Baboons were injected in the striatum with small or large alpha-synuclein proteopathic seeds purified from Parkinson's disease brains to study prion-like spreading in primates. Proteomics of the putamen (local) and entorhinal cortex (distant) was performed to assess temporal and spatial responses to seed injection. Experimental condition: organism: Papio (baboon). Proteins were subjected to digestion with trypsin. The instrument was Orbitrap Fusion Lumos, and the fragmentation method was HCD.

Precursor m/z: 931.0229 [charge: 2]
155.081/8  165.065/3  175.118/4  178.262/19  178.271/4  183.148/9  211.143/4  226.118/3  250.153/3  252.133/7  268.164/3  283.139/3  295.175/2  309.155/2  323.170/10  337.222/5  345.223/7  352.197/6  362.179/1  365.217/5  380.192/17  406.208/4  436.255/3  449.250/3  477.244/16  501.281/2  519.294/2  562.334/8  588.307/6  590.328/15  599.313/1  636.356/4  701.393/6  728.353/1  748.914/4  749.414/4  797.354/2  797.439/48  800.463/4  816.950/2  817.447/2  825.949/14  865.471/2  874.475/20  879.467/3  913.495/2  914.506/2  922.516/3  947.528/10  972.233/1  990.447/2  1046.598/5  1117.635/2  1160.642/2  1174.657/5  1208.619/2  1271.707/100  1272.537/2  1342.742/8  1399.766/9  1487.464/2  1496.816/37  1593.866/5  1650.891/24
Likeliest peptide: LPGPPGAPGAVFVLGGEGLR [99%]
Molecular formula: C86H137N23O23
Monoisotopic mass: 1860.0258 Da
Explained intensity: 88%
Backbone bonds with an ion: 16 of 19
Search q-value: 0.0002
Source protein: Chronophin (PDXP, A0A096NJX4)
Position in protein: 146-165
Annotation: 155.081 PG internal; 175.118 y1; 183.148 a2; 211.143 b2; 226.118 PGA internal; 250.153 b3-H2O; 252.133 PGP internal; 268.164 b3; 283.139 GAPG internal; 309.155 GPPG internal; 323.170 PPGA internal; 337.222 a4; 345.223 y3; 365.217 b4; 380.192 PGAPG internal; 406.208 PGPPG internal; 477.244 PGPPGA internal; 501.281 b6-H2O; 519.294 b6; 562.334 a7; 588.307 y6; 590.328 b7; 636.356 y13^2; 701.393 y7; 748.914 y16^2; 749.414 y16^2 iso1; 797.439 y17^2; 800.463 y8; 816.950 y18-H2O^2; 817.447 y18-H2O^2 iso1; 825.949 y18^2; 865.471 y19-H2O^2; 874.475 y19^2; 914.506 b11; 947.528 y9; 1046.598 y10; 1117.635 y11; 1160.642 b13; 1174.657 y12; 1271.707 y13; 1342.742 y14; 1399.766 y15; 1496.816 y16; 1593.866 y17; 1650.891 y18